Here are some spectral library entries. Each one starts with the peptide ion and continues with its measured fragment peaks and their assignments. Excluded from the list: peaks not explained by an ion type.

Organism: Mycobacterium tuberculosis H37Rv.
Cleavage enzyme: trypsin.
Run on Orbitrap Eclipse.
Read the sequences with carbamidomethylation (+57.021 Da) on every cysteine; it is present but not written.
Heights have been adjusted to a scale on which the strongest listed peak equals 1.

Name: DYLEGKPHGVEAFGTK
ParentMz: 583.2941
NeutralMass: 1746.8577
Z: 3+
251.103  1.00 a2
129.102  0.46 y1-H2O
1042.532  0.36 y10
136.075  0.29 immonium Y
735.893  0.26 y14^2+ isotope
735.389  0.24 y14^2+
110.071  0.23 immonium H
120.081  0.22 immonium F
669.843  0.21 y13-H2O^2+
679.352  0.20 y13^2+ isotope
678.851  0.20 y13^2+
279.098  0.19 b2
521.770  0.18 y10^2+
614.330  0.18 y12^2+
808.424  0.16 y8
512.767  0.12 y10-H2O^2+
147.113  0.12 y1
305.182  0.11 y3
945.475  0.10 y9
END
Conf.: almost certain

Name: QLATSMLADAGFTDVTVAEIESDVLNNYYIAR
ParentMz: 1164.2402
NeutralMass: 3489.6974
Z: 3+
913.454  1.00 y7
1026.536  0.90 y8
1327.666  0.68 y11
1125.604  0.46 y9
246.156  0.43 y2
799.411  0.42 y6
1456.708  0.42 y12
522.305  0.40 y4
1240.634  0.37 y10
359.241  0.29 y3
175.119  0.28 y1
685.366  0.24 y5
745.388  0.19 b7
931.456  0.18 b9
1059.519  0.17 b11
728.369  0.16 b7-NH3
1002.501  0.16 b10
816.428  0.16 b8
120.081  0.15 immonium F
632.308  0.14 b6
727.378  0.13 b7-H2O
1569.786  0.13 y13
1422.656  0.12 b14
201.087  0.12 int. AE
615.287  0.11 b6-NH3
242.151  0.11 b2
614.301  0.11 b6-H2O
313.187  0.11 b3
397.209  0.11 b4-NH3
984.479  0.11 b10-H2O
201.123  0.10 int. VT
243.135  0.10 int. EI
1310.647  0.09 y11-NH3
896.423  0.09 y7-NH3
214.155  0.08 a2
215.139  0.08 int. EI-CO
1042.499  0.08 b11-H2O isotope
300.155  0.08 int. LAD
1041.495  0.08 b11-H2O
798.415  0.07 b8-H2O
END
Conf.: almost certain

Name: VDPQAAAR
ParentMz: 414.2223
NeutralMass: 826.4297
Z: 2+
175.119  1.00 y1
613.344  0.95 y6
388.231  0.82 y4
307.175  0.78 y6^2+
516.289  0.64 y5
499.263  0.33 y5-NH3
187.108  0.23 a2
215.103  0.21 b2
158.092  0.20 y1-NH3
298.663  0.17 y6-NH3^2+
317.195  0.13 y3
728.366  0.11 y7
112.087  0.10 immonium R-NH3
END
Conf.: almost certain

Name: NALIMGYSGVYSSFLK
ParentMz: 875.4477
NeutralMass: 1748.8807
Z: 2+
299.172  1.00 b3
1338.645  0.58 y12
1207.605  0.57 y11
987.518  0.31 y9
186.088  0.24 b2
744.394  0.23 y6
900.486  0.22 y8
158.092  0.20 a2
136.076  0.16 immonium Y
412.257  0.16 b4
581.332  0.16 y5
271.177  0.14 a3
1150.579  0.14 y10
120.081  0.13 immonium F
494.298  0.12 y4
282.145  0.11 b3-NH3
129.102  0.09 y1-H2O
147.113  0.07 y1
281.161  0.07 b3-H2O
END
Conf.: almost certain

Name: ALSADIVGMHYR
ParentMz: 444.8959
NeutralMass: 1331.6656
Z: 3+
663.307  1.00 y5
762.376  0.81 y6
157.134  0.73 a2
175.119  0.44 y1
475.245  0.18 y3
185.129  0.17 b2
990.488  0.17 y8
110.071  0.15 immonium H
136.076  0.13 immonium Y
338.183  0.11 y2
875.460  0.11 y7
606.282  0.10 y4
381.689  0.09 y6^2+
646.274  0.09 y5-NH3
158.092  0.08 y1-NH3
END
Conf.: almost certain

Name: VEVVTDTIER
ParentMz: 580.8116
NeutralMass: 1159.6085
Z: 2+
229.118  1.00 b2
734.370  0.91 y6
201.123  0.77 a2
833.437  0.69 y7
932.504  0.68 y8
175.119  0.45 y1
518.294  0.40 y4
328.187  0.29 b3
633.325  0.21 y5
1061.553  0.10 y9
304.162  0.08 y2
END
Conf.: almost certain